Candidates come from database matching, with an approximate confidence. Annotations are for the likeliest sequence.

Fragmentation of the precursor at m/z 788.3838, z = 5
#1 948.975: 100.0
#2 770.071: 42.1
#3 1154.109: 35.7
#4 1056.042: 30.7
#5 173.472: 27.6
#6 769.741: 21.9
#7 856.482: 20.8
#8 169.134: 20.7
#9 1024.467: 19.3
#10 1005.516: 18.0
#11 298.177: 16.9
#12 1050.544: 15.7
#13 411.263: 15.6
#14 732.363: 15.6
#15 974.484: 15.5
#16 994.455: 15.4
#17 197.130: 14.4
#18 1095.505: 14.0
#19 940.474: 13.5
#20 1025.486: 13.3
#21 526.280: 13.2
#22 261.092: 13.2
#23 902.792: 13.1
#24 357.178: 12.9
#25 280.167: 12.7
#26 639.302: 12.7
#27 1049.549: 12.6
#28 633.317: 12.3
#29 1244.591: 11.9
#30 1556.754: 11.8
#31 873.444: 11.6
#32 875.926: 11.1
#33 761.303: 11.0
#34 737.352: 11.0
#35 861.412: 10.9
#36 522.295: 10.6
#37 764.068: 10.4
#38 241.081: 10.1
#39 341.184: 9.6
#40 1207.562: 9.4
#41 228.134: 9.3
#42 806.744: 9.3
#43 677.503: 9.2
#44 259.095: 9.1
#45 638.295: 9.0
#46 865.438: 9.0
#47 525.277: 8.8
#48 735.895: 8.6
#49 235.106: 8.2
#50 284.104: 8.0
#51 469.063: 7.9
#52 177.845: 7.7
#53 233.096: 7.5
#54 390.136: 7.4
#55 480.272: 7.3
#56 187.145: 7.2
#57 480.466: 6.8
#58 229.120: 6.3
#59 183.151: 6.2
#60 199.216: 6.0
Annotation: 522.295 y4, 1556.754 y13, 948.975 y16++, 1005.516 y17++, 1056.042 y18++, 1154.109 y20++, 769.741 y20+++, 228.134 b2, 357.178 b3, 732.363 b6, 1024.467 b8, 1095.505 b9, 280.167 int PVT-H2O, 298.177 int PVT, 341.184 int PDK, 390.136 int MEE, 411.263 int PVTI, 770.071 y20+++ 13C
Likeliest peptide: LNEIDFYEAFMEEPVTIPDKPNSEEEIVHFVEK (very likely)
Calculated monoisotopic mass: 3936.8656 Da; Error: +4.3 ppm; Matched intensity: 46%; Neutral mass: 3936.883 Da; Order not shown by the fragments: L1-N2, I4-F6, Y7-E8, F10-E13, P14-V15, P18-K20, P21-H29, F30-K33

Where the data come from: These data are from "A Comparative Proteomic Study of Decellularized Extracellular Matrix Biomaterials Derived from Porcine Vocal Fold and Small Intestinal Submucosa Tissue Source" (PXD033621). The sample was obtained from Sus scrofa. Recorded for this sample: material: vocal fold; treatment: decellularized. Proteins were subjected to digestion with trypsin. These spectra were measured on Orbitrap Fusion.